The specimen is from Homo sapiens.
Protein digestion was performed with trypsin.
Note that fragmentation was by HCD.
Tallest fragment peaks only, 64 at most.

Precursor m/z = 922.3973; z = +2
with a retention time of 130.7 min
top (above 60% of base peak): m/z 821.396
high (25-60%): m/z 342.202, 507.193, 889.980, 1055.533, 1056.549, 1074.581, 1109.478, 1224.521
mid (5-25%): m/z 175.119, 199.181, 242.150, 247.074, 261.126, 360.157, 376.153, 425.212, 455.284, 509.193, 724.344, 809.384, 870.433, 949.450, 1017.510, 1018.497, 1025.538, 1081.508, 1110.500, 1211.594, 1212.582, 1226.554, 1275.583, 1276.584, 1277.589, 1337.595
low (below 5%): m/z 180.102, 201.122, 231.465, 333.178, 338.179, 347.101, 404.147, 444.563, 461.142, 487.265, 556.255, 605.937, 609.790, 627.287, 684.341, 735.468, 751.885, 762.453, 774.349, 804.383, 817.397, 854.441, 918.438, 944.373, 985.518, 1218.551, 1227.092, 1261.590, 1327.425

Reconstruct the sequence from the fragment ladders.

The precursor at m/z 922.3973, charge 2+, has a neutral mass of 1842.780 Da.

With water plus a proton (19.018) as the starting point, the y ladder from the C-terminus reads:
y1 175.119: +156.101 = R
y2 338.179: +163.060 = Y
y3 425.212: +87.033 = S
y4 556.255: +131.043 = M
y5 627.287: +71.032 = A
y6 724.344: +97.057 = P
y7 821.396: +97.052 = P
y8 949.450: +128.054 = Q
y9 1109.478: +160.028 = C(+57.02)
y10 1224.521: +115.043 = D
y11 1337.595: +113.074 = L/I
From: last y ion; to: whole peptide (MH+); difference: 506.19 = a gap of unknown composition

For the b series, read from the N-terminus and start from a proton (1.007):
b2 247.074: +246.067 = a mass that would fit D + M
b3 360.157: +113.083 = L/I
b4 507.193: +147.036 = M(+15.99)

Together the steps give [246.067]LM(+15.99)LDC(+57.02)QPPAMSYR, with each open stretch written as its mass. I and L are not distinguished.

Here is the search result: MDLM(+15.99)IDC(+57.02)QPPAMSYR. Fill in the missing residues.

246.067 = MD (calculated 246.067)
Calculated mass 1842.777 Da; observed 1842.780 Da.

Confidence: 98%
Annotated peaks: y7 821.396, y10 1224.521, b4 507.193, y9 1109.478, y11 1337.595, b3 360.157, b2 247.074, y3 425.212, int DLM(+15.99) 376.153, y8 949.450, y1 175.119, y6 724.344, int LM(+15.99) 261.126, y4 556.255, y2 338.179, y5 627.287